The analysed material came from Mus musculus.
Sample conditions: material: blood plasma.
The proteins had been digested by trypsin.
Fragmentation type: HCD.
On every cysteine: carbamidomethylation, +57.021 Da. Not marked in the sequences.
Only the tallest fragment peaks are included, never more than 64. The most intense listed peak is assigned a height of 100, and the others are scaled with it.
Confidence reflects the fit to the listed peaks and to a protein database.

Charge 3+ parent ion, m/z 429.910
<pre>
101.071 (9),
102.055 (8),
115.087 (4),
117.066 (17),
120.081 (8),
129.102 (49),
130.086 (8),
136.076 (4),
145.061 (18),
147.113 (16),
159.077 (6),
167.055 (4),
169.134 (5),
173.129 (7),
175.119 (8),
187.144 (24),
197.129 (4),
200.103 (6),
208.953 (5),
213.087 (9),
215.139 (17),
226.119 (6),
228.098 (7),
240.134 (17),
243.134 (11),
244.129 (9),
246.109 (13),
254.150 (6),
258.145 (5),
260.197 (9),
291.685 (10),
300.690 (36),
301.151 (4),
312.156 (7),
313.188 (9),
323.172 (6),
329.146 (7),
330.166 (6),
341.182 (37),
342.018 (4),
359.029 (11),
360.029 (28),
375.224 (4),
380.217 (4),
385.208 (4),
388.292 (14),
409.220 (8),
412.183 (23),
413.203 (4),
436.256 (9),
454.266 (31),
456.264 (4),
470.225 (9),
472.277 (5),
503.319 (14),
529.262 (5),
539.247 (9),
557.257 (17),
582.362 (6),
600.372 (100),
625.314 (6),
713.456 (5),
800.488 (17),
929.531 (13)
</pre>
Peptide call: SGTLESIPDKLK (very high, 99%)
Calculated mass: 1286.7082 Da
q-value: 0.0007
Neutral mass: 1286.708 Da
Specificity: one end was not made by the enzyme
Assignments: 600.37 y5 | 129.10 y1-H2O | 341.18 b4-H2O | 300.69 y5 2+ | 454.27 int(IPDK) | 187.14 int(TL-CO) | 145.06 b2 | 800.49 y7 | 557.26 b6-H2O | 117.07 a2 | 215.14 int(TL) | 147.11 y1 | 503.32 y4 | 388.29 y3 | 929.53 y8 | 246.11 b3 | 243.13 int(LE) | 291.69 y5-H2O 2+ | 470.23 b5-H2O | 213.09 int(PD) | 260.20 y2 | 244.13 int(DK) | 130.09 y1-NH3 | 102.06 imm E | 228.10 b3-H2O | 312.16 int(LES-H2O) | 330.17 int(LES) | 582.36 y5-H2O | 159.08 int(GT) | 713.46 y6 | 413.20 int(SIPD) | 197.13 int(TL-H2O) | 456.26 y8-H2O 2+